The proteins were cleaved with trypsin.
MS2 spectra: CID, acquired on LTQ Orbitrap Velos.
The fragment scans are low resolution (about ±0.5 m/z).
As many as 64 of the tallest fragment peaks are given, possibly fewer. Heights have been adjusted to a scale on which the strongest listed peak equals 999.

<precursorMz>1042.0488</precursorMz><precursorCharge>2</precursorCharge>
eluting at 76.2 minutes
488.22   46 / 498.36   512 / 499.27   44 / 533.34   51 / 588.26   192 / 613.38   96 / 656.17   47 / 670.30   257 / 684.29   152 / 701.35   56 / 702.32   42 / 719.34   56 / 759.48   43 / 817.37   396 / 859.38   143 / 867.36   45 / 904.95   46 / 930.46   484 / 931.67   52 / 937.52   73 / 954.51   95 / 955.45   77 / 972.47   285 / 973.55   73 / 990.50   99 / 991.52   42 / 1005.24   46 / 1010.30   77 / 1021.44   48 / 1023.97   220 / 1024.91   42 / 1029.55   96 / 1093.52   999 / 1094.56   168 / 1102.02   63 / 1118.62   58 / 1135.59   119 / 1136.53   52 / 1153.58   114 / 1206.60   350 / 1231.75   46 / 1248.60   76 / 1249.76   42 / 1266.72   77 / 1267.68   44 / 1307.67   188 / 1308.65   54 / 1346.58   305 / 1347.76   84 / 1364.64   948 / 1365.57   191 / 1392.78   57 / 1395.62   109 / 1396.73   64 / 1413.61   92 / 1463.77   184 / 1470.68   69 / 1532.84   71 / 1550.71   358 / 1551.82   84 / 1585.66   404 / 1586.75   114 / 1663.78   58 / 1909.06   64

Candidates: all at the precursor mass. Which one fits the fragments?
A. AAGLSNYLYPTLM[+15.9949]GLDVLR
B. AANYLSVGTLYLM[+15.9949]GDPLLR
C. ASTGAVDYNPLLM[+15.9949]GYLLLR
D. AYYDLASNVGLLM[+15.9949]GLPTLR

(B)
Ion types: b and y; matched: 1 for A, 21 for B, 1 for C and 3 for D.

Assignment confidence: 0.99
Annotated peaks: 498.36 y4, 613.38 y5, 670.30 y6, 817.37 y7, 930.46 y8, 1093.52 y9, 1206.60 y10, 1307.67 y11, 1364.64 y12, 1463.77 y13, 1550.71 y14, 1663.78 y15, 533.34 b5, 719.34 b7, 990.50 b10, 1153.58 b11, 1266.72 b12, 1413.61 b13, 1470.68 b14, 1585.66 b15, 1909.06 b18, 1532.84 y14-H2O, 904.95 y16-H2O++, 701.35 b7-H2O, 859.38 b9-H2O, 972.47 b10-H2O, 1135.59 b11-H2O, 1248.60 b12-H2O, 1395.62 b13-H2O, 499.27 y4 isotope, 991.52 b10 isotope, 1094.56 y9 isotope, 1249.76 b12-H2O isotope, 1267.68 b12 isotope, 1308.65 y11 isotope, 1365.57 y12 isotope, 1551.82 y14 isotope, 1586.75 b15 isotope